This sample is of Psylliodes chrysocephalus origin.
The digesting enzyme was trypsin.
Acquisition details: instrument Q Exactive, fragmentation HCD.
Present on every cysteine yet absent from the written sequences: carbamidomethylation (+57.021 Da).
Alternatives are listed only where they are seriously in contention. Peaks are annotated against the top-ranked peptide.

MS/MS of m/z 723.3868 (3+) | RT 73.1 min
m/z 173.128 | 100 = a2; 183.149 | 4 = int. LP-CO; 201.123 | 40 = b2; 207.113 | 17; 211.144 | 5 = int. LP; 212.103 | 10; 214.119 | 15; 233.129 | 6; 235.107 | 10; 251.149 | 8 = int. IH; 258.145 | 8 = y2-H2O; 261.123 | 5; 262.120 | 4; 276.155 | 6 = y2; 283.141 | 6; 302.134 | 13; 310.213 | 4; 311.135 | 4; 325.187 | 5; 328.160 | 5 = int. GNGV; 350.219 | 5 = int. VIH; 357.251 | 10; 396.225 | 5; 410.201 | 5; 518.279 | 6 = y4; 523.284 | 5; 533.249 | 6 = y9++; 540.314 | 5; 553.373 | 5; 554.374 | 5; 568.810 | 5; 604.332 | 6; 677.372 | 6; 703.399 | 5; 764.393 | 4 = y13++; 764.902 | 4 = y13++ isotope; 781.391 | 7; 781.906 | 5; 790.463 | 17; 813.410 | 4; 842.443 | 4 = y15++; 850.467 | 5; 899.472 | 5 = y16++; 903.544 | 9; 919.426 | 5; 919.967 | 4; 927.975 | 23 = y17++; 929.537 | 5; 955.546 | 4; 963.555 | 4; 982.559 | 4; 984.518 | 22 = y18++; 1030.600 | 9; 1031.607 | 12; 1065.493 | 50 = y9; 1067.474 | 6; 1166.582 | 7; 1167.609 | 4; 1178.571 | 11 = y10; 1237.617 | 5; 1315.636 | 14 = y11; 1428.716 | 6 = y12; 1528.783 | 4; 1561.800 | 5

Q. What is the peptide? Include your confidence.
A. SIIGNGVVIHLPGMFDEIEK
ID confidence: 99%

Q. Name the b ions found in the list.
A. b2.